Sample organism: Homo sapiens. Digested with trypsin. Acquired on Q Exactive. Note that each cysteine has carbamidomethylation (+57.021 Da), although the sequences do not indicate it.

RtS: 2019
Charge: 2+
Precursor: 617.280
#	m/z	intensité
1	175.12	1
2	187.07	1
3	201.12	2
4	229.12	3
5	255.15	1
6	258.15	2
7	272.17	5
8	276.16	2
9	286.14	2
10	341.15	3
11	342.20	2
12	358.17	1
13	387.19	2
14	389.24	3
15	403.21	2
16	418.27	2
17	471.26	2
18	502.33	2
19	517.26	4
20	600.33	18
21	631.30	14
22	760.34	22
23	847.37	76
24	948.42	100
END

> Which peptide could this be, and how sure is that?
AN[+0.9840]VTSENNMPR
Confidence: very high, 98%
Alternatives: n/a

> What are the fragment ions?
175.12	y1
187.07	b2
201.12	internal-VT
255.15	y2-17
258.15	a3
272.17	y2
286.14	b3
387.19	b4
403.21	y3
517.26	y4
631.30	y5
760.34	y6
847.37	y7
948.42	y8

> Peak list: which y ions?
y1, y2, y3, y4, y5, y6, y7 and y8.

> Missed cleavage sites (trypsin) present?
It has none.

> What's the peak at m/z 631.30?
The signal at m/z 631.30 corresponds to y5, namely the last 5 residues (NNMPR), charge 1+.

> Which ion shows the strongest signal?
m/z 948.42, ion y8, the last 8 residues (TSENNMPR), charge 1+.